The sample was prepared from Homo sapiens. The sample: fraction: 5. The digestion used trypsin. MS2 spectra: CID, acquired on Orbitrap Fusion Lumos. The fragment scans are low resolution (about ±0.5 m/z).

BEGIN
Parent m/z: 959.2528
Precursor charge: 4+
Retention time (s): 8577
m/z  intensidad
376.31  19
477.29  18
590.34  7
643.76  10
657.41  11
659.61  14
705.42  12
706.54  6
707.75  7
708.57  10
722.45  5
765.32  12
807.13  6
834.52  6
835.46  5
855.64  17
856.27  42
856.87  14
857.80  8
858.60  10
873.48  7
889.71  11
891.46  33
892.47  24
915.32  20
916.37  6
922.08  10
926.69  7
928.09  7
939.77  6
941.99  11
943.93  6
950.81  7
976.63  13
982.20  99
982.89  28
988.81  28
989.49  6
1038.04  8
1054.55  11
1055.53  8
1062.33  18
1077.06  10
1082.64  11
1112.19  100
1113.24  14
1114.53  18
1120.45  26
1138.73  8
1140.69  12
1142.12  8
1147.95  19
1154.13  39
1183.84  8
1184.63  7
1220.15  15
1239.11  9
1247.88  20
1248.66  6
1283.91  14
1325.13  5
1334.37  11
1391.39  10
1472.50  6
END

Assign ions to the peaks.
376.31 y1 +K[TMT6plex], 477.29 y2 +T, 590.34 y3 +L, 705.42 y4 +D, 834.52 y5 +E, 891.46 y6 +G, 1054.55 y7 +Y, 807.13 y13++, 856.27 y14++ +V, 643.76 b7++, 765.32 b9++ +EN, 915.32 b11++ +WN, 988.81 b12++ +M[Oxidation], 1062.33 b13++ +F, 1183.84 b16++ +VGS, 1247.88 b17++ +Q, 1472.50 b21++, 873.48 y6-H2O, 1239.11 b17-NH3++ or b17-H2O++, 706.54 y4 isotope, 892.47 y6 isotope, 1055.53 y7 isotope

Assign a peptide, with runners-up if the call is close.
[TMT6plex]-LTK[TMT6plex]EEILENWNM[Oxidation]FVGSQATNYGEDLTK[TMT6plex], 99%

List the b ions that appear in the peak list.
b7, b9, b11, b12, b13, b16, b17 and b21.

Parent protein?
Reticulocalbin-1 (RCN1, Q15293), residues 300 to 326.

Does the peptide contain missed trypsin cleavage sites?
Cleavage was missed after K3, for a total of 1.

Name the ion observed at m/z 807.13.
m/z 807.13 corresponds to y13++, i.e. the last 13 residues (GSQATNYGEDLTK), charge 2+.